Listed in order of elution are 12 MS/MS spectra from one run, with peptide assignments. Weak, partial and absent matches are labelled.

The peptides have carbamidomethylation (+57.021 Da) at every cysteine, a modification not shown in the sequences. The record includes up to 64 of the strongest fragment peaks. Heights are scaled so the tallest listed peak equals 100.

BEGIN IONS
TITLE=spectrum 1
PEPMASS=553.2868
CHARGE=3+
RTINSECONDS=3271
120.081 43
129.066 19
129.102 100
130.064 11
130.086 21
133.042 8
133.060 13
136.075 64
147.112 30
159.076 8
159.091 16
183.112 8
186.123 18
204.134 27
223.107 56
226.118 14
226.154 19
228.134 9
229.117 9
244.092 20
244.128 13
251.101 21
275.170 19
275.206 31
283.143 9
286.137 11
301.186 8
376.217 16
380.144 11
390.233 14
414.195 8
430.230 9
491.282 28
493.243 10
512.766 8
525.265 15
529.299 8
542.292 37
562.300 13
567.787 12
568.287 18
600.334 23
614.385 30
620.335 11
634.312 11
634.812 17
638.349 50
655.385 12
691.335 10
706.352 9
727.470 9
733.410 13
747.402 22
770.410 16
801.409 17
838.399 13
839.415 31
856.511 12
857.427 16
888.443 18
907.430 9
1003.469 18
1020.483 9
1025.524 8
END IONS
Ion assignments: 147.112 y1+ +K, 275.206 y2+ +K, 390.233 y3+ +D, 491.282 y4+ +T, 638.349 y5+ +F, 801.409 y6+ +Y, 888.443 y7+ +S, 1003.469 y8+ +D, 226.154 b2+ +KP, 542.292 b5+ +TTN, 857.427 b8+ +LDS, 634.812 b11++ +YFT, 129.102 y1-H2O+, 130.086 y1-NH3+, 620.335 y5-H2O+, 525.265 b5-NH3+, 839.415 b8-H2O+, 223.107 SY-CO internal, 228.134 NL internal, 229.117 LD internal, 244.128 DK internal, 251.101 SY internal, 414.195 PTTN internal, 430.230 TTNL internal, 120.081 imm F, 136.075 imm Y
Sequence: KPTTNLDSYFTDKK
How sure: 75%
Could also be: other, 25%

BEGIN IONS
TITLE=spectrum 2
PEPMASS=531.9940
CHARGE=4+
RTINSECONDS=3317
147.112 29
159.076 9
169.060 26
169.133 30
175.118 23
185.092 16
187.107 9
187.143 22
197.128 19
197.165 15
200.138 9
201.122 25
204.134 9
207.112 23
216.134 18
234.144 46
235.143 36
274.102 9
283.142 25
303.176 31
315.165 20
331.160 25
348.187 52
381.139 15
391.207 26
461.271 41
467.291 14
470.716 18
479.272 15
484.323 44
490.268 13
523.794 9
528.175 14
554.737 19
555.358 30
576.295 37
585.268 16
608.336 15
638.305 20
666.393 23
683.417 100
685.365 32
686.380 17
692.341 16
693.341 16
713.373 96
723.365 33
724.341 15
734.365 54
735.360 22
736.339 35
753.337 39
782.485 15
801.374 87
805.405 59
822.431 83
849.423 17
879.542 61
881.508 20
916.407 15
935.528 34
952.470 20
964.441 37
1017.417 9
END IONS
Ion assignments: 147.112 y1+ +K, 234.144 y2+ +S, 348.187 y3+ +N, 461.271 y4+ +I, 576.295 y5+ +D, 734.365 y7+ +SA, 805.405 y8+ +A, 952.470 y9+ +F, 724.341 y13++, 216.134 y2-H2O+, 331.160 y3-NH3+, 315.165 y6-H2O++, 169.060 b2-H2O+, 1017.417 b9-H2O+, 159.076 a2+, 274.102 SAD internal, 490.268 TM[+15.9949]IK internal
Sequence: EGETM[+15.9949]IKDDHFASADINSK as its M+1 isotope
How sure: 99%
Cleavages seen: 9 of 18; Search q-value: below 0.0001

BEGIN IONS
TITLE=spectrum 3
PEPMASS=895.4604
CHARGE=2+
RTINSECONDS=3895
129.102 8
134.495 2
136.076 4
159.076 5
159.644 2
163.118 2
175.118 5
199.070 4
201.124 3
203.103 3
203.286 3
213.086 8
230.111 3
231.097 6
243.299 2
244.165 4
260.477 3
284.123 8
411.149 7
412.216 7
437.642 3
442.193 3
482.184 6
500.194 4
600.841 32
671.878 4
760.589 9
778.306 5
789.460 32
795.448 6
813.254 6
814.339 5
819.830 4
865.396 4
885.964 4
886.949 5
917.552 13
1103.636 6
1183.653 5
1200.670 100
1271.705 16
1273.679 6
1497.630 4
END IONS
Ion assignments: 175.118 y1+ +R, 789.460 y7+, 917.552 y8+ +K, 1200.670 y11+ +PGE, 600.841 y11++, 1271.705 y12+ +A, 671.878 y13++ +A, 231.097 b2+ +ET, 1183.653 y11-NH3+, 213.086 b2-H2O+, 500.194 b5-H2O+, 203.103 a2+, 885.964 p-H2O++, 159.076 SA internal, 230.111 SAA internal, 284.123 PGE internal, 412.216 PGEK internal
Sequence: ETESAAPGEKPTFLGVR as its M+1 isotope
How sure: 99%
Cleavages seen: 7 of 16; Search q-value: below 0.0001

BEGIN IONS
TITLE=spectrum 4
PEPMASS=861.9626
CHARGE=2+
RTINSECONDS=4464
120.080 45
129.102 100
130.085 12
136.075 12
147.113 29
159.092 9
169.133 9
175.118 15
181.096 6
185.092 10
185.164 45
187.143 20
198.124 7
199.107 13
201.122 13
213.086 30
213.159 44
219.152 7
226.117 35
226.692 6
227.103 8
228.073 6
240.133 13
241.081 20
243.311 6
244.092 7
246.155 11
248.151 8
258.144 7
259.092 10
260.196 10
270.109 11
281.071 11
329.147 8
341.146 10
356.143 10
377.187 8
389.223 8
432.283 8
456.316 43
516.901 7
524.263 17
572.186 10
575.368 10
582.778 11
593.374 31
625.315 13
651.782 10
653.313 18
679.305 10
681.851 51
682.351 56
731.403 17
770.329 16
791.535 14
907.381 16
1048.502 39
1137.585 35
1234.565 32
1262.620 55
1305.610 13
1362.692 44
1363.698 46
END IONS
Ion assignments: 147.113 y1+ +K, 260.196 y2+ +I, 456.316 y4+ +PV, 593.374 y5+ +H, 1137.585 y10+, 1362.692 y12+ +PQ, 681.851 y12++, 213.159 b2+ +VL, 129.102 y1-H2O+, 130.085 y1-NH3+, 682.351 b6-H2O+, 185.164 a2+, 341.146 PQD internal, 120.080 imm F, 1363.698 y12+ 13C
Sequence: VLFPQDNTVDHPVIK as its M+1 isotope
How sure: 99%
Cleavages seen: 7 of 14; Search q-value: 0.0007

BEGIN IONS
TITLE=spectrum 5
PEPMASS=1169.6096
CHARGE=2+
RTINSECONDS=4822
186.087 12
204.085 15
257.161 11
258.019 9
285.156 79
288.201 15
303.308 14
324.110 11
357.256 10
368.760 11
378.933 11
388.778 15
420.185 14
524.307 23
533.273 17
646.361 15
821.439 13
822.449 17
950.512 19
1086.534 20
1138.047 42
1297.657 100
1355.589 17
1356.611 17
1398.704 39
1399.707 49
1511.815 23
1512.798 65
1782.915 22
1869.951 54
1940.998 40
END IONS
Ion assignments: 288.201 y2+ +LR, 821.439 y6+, 1297.657 y10+, 1398.704 y11+ +T, 1511.815 y12+ +L, 1782.915 y15+ +N[+0.9840]GV, 1869.951 y16+ +S, 1940.998 y17+ +A, 186.087 b2+ +NA, 285.156 b3+ +V, 257.161 a3+, 533.273 QYIQ internal, 1399.707 y11+ 13C
Sequence: NAVIASN[+0.9840]GVLTPNHQYIQELR
How sure: 85%
Could also be: other, 15%
Cleavages seen: 10 of 20; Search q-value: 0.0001

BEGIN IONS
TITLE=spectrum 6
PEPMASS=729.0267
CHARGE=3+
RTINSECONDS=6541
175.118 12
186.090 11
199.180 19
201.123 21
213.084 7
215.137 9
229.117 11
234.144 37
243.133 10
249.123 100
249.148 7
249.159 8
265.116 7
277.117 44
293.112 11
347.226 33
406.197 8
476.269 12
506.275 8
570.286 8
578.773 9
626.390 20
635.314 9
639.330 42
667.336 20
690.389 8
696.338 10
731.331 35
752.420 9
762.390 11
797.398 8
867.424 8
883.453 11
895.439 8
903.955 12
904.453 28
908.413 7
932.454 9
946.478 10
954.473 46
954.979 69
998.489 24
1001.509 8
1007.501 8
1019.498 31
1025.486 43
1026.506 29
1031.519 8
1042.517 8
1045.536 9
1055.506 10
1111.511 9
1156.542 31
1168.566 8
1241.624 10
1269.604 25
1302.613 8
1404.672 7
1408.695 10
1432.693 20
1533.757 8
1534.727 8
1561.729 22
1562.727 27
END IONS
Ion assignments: 234.144 y2+ +SK, 347.226 y3+ +L, 476.269 y4+ +E, 639.330 y5+ +Y, 752.420 y6+ +L, 883.453 y7+ +M, 998.489 y8+ +D, 1408.695 y12+, 903.955 y16++, 954.473 y17++ +T, 277.117 b2+ +FE, 1019.498 b18++, 696.338 y12-NH3++, 895.439 y16-NH3++, 1055.506 b10-H2O+, 1168.566 b11-H2O+, 249.123 a2+, 406.197 LYE internal, 904.453 y16++ 13C, 954.979 y17++ 13C
Sequence: FETGNARPAEIDMLYELSK as its M+1 isotope
How sure: 99%
Cleavages seen: 11 of 18; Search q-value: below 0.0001

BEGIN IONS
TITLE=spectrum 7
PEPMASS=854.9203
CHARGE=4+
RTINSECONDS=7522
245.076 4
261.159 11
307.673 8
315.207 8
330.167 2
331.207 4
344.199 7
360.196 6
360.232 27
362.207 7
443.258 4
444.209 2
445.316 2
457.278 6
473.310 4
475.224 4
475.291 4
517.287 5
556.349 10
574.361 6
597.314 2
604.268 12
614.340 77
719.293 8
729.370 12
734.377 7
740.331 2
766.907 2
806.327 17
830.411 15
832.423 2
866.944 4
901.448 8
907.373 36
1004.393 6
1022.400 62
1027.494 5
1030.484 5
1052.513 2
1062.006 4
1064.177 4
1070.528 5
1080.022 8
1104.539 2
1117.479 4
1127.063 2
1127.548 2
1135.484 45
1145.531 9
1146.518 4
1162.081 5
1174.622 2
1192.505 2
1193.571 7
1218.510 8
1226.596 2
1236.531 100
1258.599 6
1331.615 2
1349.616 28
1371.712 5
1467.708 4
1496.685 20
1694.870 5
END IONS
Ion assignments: 331.207 y3+ +GVR, 517.287 y4+ +W, 614.340 y5+ +P, 307.673 y5++, 729.370 y6+ +D, 830.411 y7+ +T, 901.448 y8+ +A, 1030.484 y9+ +E, 1145.531 y10+ +D, 1258.599 y11+ +L, 444.209 b4+, 1371.712 b12+, 1694.870 b15+ +SHV, 1193.571 b21++, 597.314 y5-NH3+, 1027.494 b18-NH3++, 1070.528 b19-H2O++, 1127.063 b20-H2O++, 1127.548 b20-NH3++, 330.167 LSE internal
Sequence: NLSEILSDRETISHVM[+15.9949]QTSLDEATDPWGVR as its M+1 isotope
How sure: 90%
Cleavages seen: 12 of 29; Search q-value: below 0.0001

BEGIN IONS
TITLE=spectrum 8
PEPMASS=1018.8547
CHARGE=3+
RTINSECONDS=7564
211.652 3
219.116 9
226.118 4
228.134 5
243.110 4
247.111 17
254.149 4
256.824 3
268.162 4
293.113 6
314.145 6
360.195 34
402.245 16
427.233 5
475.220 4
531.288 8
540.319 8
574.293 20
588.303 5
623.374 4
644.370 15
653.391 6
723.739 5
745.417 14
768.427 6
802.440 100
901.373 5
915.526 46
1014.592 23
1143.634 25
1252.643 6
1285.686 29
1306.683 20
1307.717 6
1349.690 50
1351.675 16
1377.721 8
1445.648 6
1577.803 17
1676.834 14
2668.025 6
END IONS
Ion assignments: 402.245 y3+ +VQR, 531.288 y4+ +E, 644.370 y5+ +L, 745.417 y6+ +T, 802.440 y7+ +G, 915.526 y8+ +L, 1014.592 y9+ +V, 1143.634 y10+ +E, 1306.683 y11+ +Y, 1377.721 y12+ +A, 540.319 b5+, 653.391 b6+ +I, 768.427 b7+ +D, 228.134 IN internal, 243.110 NQ internal, 293.113 EY internal, 314.145 NQA internal
Sequence: IINQAIDVDNKCEYAYEVLGTLEVQR as its M+1 isotope
How sure: 95%
Cleavages seen: 13 of 25; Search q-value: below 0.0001

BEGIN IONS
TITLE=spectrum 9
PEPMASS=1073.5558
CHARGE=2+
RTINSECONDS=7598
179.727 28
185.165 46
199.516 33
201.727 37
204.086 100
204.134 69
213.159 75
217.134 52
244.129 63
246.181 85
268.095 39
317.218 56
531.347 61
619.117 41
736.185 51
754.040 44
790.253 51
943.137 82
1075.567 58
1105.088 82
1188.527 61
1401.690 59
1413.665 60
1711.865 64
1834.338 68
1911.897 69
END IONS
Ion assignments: 204.134 y2+ +GK, 317.218 y3+ +I, 531.347 y5+ +TI, 213.159 b2+ +VI, 185.165 a2+
Sequence: VIFPSQDDDNQELITIIGK as its M+1 isotope
How sure: 50%
Could also be: other, 50%

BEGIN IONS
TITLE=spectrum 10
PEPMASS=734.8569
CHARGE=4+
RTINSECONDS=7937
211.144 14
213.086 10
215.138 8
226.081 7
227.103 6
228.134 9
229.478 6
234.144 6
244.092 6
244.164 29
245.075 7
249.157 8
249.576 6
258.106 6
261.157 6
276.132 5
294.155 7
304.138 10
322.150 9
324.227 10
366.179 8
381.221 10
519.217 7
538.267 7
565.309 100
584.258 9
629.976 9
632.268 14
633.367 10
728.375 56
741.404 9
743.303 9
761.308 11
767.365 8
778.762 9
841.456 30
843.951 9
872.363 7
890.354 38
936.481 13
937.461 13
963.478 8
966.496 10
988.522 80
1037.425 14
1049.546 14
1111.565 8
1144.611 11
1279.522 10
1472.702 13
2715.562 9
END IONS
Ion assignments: 244.164 y2+ +PK, 381.221 y3+ +H, 565.309 y5+ +PS, 728.375 y6+ +Y, 841.456 y7+ +L, 988.522 y8+ +F, 1144.611 y10+ +GV, 632.268 b5+, 761.308 b6+ +E, 890.354 b7+ +E, 1037.425 b8+ +F, 519.217 b8++, 1279.522 b10+ +QN, 743.303 b6-H2O+, 228.134 NI internal, 245.075 DE internal, 261.157 FL internal, 276.132 FQ internal, 304.138 PSH-H2O internal, 322.150 PSH internal
Sequence: CDKLDEEFQNILGNDGVFLYPSHPK as its M+1 isotope
How sure: 95%
Cleavages seen: 12 of 24; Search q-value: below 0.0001

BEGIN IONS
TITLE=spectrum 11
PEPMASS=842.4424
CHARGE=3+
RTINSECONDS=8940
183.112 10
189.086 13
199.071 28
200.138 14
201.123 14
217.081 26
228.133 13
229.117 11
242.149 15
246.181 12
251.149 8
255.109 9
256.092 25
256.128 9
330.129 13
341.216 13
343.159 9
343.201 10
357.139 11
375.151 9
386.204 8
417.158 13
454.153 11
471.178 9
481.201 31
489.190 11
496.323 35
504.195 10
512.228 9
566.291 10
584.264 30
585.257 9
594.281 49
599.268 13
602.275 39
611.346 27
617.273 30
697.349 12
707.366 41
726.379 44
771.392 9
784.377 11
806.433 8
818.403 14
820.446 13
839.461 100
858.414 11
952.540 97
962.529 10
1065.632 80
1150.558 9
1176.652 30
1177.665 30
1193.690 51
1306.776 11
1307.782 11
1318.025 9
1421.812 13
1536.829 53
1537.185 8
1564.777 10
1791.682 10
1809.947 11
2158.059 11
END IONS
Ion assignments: 246.181 y2+ +VK, 496.323 y4+ +HI, 611.346 y5+ +D, 726.379 y6+ +D, 839.461 y7+ +L, 952.540 y8+ +L, 1065.632 y9+ +L, 1193.690 y10+ +Q, 1306.776 y11+ +I, 1421.812 y12+ +D, 1536.829 y13+ +D, 1809.947 y16+ +SSV, 217.081 b2+ +DT, 375.151 b4+ +GT, 489.190 b5+ +N, 602.275 b6+ +I, 1176.652 y10-NH3+, 199.071 b2-H2O+, 256.092 b3-H2O+, 357.139 b4-H2O+, 471.178 b5-H2O+, 584.264 b6-H2O+, 585.257 b6-NH3+, 697.349 b7-H2O+, 784.377 b8-H2O+, 189.086 a2+, 183.112 LS-H2O internal, 200.138 NI-CO internal, 201.123 LS internal, 228.133 NI internal, 229.117 DI internal, 242.149 IQ internal, 251.149 HI internal, 330.129 VDD internal, 341.216 NIL internal, 386.204 GTNI internal, 417.158 SVDD internal, 481.201 LDDH internal, 1177.665 y10-NH3+ 13C, 1307.782 y11+ 13C
Sequence: DTGTNILSSVDDIQLLLDDHIVK as its M+1 isotope
How sure: 99%
Cleavages seen: 16 of 22; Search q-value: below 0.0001

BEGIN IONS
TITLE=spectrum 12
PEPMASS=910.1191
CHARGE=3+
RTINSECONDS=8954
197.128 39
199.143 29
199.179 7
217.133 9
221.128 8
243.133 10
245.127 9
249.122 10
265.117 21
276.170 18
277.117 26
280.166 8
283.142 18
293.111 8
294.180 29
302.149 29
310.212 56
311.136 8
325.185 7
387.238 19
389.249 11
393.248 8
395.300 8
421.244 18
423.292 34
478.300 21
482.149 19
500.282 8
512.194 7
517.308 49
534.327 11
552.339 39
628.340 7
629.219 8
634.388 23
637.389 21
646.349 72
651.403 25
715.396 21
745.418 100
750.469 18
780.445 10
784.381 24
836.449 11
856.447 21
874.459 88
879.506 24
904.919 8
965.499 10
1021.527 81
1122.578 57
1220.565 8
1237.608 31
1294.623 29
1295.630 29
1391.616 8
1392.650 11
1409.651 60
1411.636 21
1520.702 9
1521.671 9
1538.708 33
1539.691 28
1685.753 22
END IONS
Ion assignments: 389.249 y3+ +TLR, 517.308 y4+ +Q, 646.349 y5+ +E, 745.418 y6+ +V, 874.459 y7+ +E, 1021.527 y8+ +F, 1122.578 y9+ +T, 1237.608 y10+ +D, 1294.623 y11+ +G, 1409.651 y12+ +N[+0.9840], 1685.753 y14+ +FE, 199.143 b2+ +VV, 637.389 b6+, 750.469 b7+ +L, 500.282 y4-NH3+, 628.340 y5-H2O+, 856.447 y7-H2O+, 1220.565 y10-NH3+, 1521.671 y13-NH3+, 197.128 PV internal, 221.128 TF-CO internal, 243.133 LE internal, 249.122 TF internal, 265.117 EY-CO internal, 277.117 FE internal, 283.142 YF-CO internal, 293.111 EY internal, 310.212 PVL internal, 311.136 YF internal, 423.292 PVLL internal, 552.339 PVLLE internal, 715.396 PVLLEY internal, 1295.630 y11+ 13C
Sequence: VVEPVLLEYFEN[+0.9840]GDTFEVEQTLR as its M+1 isotope
How sure: 90%
Cleavages seen: 14 of 22

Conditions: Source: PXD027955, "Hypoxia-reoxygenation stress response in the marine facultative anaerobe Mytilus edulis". Sample from Mytilus edulis. Conditions of this sample: material: digestive gland mitochondria; extract: phosphoprotein enrichment; treatment: normoxic control. The protease here was trypsin. Spectra from Q Exactive.